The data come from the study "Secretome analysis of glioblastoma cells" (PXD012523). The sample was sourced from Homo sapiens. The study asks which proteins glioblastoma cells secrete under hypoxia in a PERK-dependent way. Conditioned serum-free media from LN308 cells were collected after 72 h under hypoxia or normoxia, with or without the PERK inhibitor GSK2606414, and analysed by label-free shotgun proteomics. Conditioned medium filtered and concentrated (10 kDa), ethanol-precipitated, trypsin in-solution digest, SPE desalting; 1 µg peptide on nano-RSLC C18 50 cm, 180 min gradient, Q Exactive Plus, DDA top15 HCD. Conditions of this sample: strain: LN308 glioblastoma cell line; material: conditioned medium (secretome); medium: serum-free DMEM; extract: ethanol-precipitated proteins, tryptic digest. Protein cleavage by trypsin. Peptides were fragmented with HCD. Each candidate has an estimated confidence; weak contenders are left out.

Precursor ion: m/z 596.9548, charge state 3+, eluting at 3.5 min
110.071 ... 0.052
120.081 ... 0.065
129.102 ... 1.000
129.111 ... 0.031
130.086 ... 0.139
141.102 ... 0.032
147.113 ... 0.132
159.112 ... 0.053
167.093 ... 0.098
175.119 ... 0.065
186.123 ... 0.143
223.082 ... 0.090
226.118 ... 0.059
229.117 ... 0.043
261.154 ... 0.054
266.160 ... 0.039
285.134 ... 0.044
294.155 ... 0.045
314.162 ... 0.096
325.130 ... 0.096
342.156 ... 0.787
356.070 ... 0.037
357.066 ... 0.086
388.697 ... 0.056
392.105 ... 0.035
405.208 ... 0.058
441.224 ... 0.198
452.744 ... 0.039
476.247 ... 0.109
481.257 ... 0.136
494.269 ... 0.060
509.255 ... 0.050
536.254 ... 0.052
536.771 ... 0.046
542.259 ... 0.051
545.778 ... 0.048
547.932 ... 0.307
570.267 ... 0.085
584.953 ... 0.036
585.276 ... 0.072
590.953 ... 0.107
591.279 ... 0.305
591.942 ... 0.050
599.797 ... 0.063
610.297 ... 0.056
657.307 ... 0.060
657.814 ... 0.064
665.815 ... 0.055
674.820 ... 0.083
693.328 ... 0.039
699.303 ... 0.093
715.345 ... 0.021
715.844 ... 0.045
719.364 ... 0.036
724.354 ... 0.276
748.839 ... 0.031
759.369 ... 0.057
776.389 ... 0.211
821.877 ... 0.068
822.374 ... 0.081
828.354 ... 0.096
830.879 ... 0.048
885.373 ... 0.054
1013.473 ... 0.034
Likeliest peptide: FH(cam)VEEEGKGKDASGNK
Reliability: 0.60
Not ruled out: (cam)-FHVEEEGKGKDASGNK (0.15)
These differ only in where the modification sits.
Neutral mass: 1787.843 Da
Interpreted peaks under the best match: 147.113 is y1, 261.154 is y2, 405.208 is y4, 476.247 is y5, 591.279 is y6, 719.364 is y7, 776.389 is y8, 388.697 is y8²⁺, 452.744 is y9²⁺, 481.257 is y10²⁺, 545.778 is y11²⁺, 610.297 is y12²⁺, 674.820 is y13²⁺, 724.354 is y14²⁺, 547.932 is y15³⁺, 342.156 is b2, 441.224 is b3, 570.267 is b4, 699.303 is b5, 828.354 is b6, 885.373 is b7, 1013.473 is b8, 599.797 is b10²⁺, 657.307 is b11²⁺, 821.877 is b15²⁺, 129.102 is y1-H2O, 130.086 is y1-NH3, 759.369 is y8-NH3, 536.771 is y11-H2O²⁺, 665.815 is y13-H2O²⁺, 715.345 is y14-H2O²⁺, 715.844 is y14-NH3²⁺, 314.162 is a2, 590.953 is parent-H2O³⁺, 186.123 is int. GK, 229.117 is int. VE, 266.160 is int. H(cam)V-CO, 294.155 is int. H(cam)V, 110.071 is imm H, 120.081 is imm F, 657.814 is b11²⁺+i, 822.374 is b15²⁺+i